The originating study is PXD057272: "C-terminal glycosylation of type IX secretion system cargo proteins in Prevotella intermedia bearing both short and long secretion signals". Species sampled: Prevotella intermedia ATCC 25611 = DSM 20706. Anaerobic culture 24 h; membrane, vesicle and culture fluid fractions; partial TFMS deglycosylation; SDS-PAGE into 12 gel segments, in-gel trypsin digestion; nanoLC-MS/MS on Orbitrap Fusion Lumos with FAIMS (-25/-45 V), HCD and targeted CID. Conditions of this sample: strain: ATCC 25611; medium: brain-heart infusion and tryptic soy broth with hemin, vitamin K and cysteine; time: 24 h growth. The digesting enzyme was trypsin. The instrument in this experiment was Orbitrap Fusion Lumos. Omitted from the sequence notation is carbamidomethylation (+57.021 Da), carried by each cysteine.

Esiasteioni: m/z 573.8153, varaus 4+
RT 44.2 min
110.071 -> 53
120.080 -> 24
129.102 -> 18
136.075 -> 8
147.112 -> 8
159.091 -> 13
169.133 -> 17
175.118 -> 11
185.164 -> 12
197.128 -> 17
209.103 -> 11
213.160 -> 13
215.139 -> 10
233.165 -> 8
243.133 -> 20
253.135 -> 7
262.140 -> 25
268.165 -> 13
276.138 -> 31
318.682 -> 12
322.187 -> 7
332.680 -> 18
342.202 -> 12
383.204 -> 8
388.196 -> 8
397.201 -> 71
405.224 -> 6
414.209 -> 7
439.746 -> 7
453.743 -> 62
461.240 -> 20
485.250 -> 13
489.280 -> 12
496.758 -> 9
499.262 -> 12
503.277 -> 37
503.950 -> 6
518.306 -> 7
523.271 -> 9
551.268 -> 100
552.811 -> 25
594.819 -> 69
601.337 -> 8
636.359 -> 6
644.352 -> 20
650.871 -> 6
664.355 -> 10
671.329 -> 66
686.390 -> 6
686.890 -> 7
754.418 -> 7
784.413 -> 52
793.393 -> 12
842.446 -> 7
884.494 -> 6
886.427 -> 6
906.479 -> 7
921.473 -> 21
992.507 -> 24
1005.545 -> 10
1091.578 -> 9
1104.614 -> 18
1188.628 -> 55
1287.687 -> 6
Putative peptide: ERAGHIELVVPVAHIWYFR 98%
Modifications: none; Formula: C109H162N30O25; Theoretical neutral mass: 2291.2327 Da; Error: -0.3 ppm; Intensity explained: 88%; Protein's organism: Prevotella intermedia; Measured neutral mass: 2291.232 Da; Order not fixed by the main ion series: E1-G4
Interpreted peaks: 110.071 -> imm. H, 120.080 -> imm. F, 136.075 -> imm. Y, 159.091 -> imm. W, 169.133 -> int. VP-CO, 175.118 -> y1, 185.164 -> int. LV-CO, 197.128 -> int. VP, 209.103 -> int. AH, 213.160 -> int. LV, 215.139 -> int. IE-CO, 243.133 -> int. IE, 268.165 -> int. PVA, 276.138 -> b5^2, 322.187 -> y2, 332.680 -> b6^2, 342.202 -> int. ELV, 388.196 -> b7-H2O^2, 397.201 -> b7^2, 405.224 -> int. PVAH, 414.209 -> b4, 453.743 -> b8^2, 461.240 -> y6^2, 485.250 -> y3, 496.758 -> y7^2, 503.277 -> b9^2, 518.306 -> int. PVAHI, 523.271 -> a5, 551.268 -> b5, 552.811 -> b10^2, 594.819 -> y9^2, 601.337 -> b11^2, 636.359 -> a6, 644.352 -> y10^2, 650.871 -> b12^2, 664.355 -> b6, 671.329 -> y4, 686.390 -> b13^2, 686.890 -> b13^2 13C, 784.413 -> y5, 793.393 -> b7, 906.479 -> b8, 921.473 -> y6, 992.507 -> y7, 1005.545 -> b9, 1091.578 -> y8, 1104.614 -> b10, 1188.628 -> y9, 1287.687 -> y10